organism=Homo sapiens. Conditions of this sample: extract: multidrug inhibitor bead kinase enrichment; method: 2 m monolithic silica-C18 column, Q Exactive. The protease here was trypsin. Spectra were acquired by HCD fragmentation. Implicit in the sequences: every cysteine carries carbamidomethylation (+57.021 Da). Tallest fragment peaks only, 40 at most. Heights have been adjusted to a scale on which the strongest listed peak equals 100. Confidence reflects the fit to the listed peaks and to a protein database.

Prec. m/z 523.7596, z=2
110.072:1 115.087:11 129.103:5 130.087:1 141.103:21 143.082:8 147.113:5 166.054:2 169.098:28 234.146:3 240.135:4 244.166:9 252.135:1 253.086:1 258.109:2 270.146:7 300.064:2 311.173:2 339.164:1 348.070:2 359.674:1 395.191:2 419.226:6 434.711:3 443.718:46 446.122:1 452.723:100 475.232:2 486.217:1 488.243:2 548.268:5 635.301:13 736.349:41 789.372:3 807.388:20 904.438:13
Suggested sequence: AAPATSEGQSK
Certainty: confident
Modified residues: none
Chemical formula: C42H71N13O18
Precursor mass error: +0.6 ppm
Organism: Homo sapiens
What each peak is:
110.072 1 unassigned
115.087 11 a2
129.103 5 y1-H2O
130.087 1 y1-NH3
141.103 21 AP-CO internal
143.082 8 b2
147.113 5 y1
166.054 2 unassigned
169.098 28 AP internal
234.146 3 y2
240.135 4 b3
244.166 9 unassigned
252.135 1 PAT-H2O internal
253.086 1 unassigned
258.109 2 unassigned
270.146 7 PAT internal
300.064 2 unassigned
311.173 2 b4
339.164 1 unassigned
348.070 2 unassigned
359.674 1 y7-H2O 2+
395.191 2 y8-H2O 2+
419.226 6 y4
434.711 3 unassigned
443.718 46 y9-H2O 2+
446.122 1 unassigned
452.723 100 y9 2+
475.232 2 unassigned
486.217 1 PATSE internal
488.243 2 y10 2+
548.268 5 y5
635.301 13 y6
736.349 41 y7
789.372 3 y8-H2O
807.388 20 y8
904.438 13 y9